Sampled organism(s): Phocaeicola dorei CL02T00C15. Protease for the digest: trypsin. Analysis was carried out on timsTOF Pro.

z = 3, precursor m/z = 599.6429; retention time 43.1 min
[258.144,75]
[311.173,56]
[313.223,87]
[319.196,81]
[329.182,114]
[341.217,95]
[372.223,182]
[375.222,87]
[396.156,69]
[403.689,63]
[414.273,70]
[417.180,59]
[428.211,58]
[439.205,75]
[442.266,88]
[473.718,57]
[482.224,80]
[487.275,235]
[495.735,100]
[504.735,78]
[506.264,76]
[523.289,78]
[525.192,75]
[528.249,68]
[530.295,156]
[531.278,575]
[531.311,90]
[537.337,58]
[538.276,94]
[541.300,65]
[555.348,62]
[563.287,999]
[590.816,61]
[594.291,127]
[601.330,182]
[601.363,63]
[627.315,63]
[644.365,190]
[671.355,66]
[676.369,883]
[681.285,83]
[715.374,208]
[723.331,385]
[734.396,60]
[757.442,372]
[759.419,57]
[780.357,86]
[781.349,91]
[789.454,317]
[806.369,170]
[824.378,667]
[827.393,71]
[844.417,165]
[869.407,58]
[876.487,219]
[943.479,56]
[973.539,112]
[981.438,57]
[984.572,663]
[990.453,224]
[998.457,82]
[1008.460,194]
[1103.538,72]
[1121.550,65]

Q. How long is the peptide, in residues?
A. Residues: 16.

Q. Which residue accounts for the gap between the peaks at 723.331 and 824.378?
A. The distance between the peaks is 101.047, which fits the residue mass of threonine (T), 101.048.

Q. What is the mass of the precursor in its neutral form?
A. That works out to 1795.907 Da: (m/z − 1.00728) × 3.

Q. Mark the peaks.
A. y3 +VEK at 375.222, y4 +M at 506.264, y5 +G at 563.287, y6 +L at 676.369, y7 +I at 789.454, y8 +S at 876.487, y9 +P at 973.539, y9 2+ at 487.275, b5 at 594.291, b6 +E at 723.331, b7 +T at 824.378, b9 +PS at 1008.460, b9 2+ at 504.735, b10 +I at 1121.550, y2-H2O at 258.144, b7-H2O at 806.369, b7-H2O 2+ at 403.689, b9-H2O at 990.453, b9-H2O 2+ at 495.735, b10-H2O at 1103.538, internal GMVE at 417.180, internal EHEE at 525.192

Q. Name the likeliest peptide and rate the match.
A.
- VVEHEETPSILGMVEK (almost certain)
Likely co-fragmented peptide: TIGGIIIPDTAK (2+, m/z 599.86): y3 at 319.196, b4 at 329.182, b5 at 442.266, y5 at 531.278, b6 at 555.348, y6 at 644.365, y7 at 757.442, y10 at 984.572